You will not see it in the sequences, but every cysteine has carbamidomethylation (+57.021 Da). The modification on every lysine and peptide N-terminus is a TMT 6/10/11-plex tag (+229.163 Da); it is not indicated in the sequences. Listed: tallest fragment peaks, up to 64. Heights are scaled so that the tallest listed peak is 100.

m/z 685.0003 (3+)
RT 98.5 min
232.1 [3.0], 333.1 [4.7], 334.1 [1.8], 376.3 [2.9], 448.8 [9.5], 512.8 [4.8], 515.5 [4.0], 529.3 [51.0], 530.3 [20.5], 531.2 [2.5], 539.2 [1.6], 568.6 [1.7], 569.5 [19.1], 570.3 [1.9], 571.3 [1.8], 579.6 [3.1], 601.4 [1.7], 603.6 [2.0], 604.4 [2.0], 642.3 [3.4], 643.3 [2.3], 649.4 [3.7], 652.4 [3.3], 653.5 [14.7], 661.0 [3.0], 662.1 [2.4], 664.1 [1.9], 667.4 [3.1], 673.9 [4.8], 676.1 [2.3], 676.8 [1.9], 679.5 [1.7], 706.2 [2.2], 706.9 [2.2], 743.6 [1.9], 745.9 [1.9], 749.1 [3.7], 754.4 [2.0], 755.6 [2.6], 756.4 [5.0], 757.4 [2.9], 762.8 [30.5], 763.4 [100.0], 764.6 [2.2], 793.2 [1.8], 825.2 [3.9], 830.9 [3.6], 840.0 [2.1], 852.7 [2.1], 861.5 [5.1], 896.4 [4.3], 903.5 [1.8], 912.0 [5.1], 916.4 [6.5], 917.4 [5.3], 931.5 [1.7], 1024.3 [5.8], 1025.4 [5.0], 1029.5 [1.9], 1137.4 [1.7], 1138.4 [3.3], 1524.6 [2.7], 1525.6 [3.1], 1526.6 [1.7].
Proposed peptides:
* DSDDYAQLCNIPVTGR (0.99)
Modified residues: only the fixed ones
Mass error: +0.3 ppm
Intensity explained: 45%
Cleavages seen: 9 of 15
Source protein: Latent-transforming growth factor beta-binding protein 1 (LTBP1, Q14766)
Location: 1569-1584
Protein's organism: Homo sapiens
Ion assignments:
232.1	y2 +GR
333.1	y3 +T
529.3	y5 +PV
642.3	y6 +I
756.4	y7 +N
916.4	y8 +C
1029.5	y9 +L
515.5	y9++
825.2	b5
896.4	b6 +A
448.8	b6++
1024.3	b7 +Q
569.5	b8++ +L
649.4	b9++ +C
706.2	b10++ +N
1524.6	b11 +I
762.8	b11++
530.3	y5 isotope
757.4	y7 isotope
1525.6	b11 isotope

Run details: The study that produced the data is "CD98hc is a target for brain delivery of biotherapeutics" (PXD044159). The sample derives from Homo sapiens. Digest: trypsin. Fragment spectra were generated by CID and measured on Orbitrap Fusion. Fragments were measured at unit resolution, so match them within 0.5 m/z.